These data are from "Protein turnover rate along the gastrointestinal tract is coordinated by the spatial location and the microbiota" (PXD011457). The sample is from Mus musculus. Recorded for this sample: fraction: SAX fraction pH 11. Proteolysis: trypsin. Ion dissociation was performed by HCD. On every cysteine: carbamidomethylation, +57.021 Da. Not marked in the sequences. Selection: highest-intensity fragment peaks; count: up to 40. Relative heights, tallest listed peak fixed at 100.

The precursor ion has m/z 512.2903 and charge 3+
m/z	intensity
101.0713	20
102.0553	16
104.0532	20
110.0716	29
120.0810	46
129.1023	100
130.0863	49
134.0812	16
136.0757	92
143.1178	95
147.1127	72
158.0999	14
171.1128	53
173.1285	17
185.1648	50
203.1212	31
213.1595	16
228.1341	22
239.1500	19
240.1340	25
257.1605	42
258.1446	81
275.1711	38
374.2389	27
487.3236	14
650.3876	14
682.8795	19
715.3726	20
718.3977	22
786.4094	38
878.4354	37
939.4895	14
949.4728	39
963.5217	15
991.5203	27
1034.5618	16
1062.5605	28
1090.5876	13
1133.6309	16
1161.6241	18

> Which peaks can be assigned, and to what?
101.0713  Q immonium
102.0553  E immonium
129.1023  y1-H2O
130.0863  y1-NH3
136.0757  Y immonium
143.1178  a2
147.1127  y1
171.1128  b2
185.1648  internal-LV-CO
213.1595  internal-LV
228.1341  internal-VQ
257.1605  y2-H2O
258.1446  y2-NH3
275.1711  y2
374.2389  y3
487.3236  y4
650.3876  y5
682.8795  y12++
718.3977  y13++
786.4094  b8
1133.6309  a11
1161.6241  b11

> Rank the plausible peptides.
VAAERATSVYLVQK - confident

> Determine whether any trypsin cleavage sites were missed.
n = 1; after R5.

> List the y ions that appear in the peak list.
y1, y2, y3, y4, y5, y12 and y13.

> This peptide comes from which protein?
DIS3-like exonuclease 2 (Dis3l2, Q8CI75), residues 424 to 437.

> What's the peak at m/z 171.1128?
m/z 171.1128 is labelled b2, which refers to the first 2 residues (VA), charge 1+.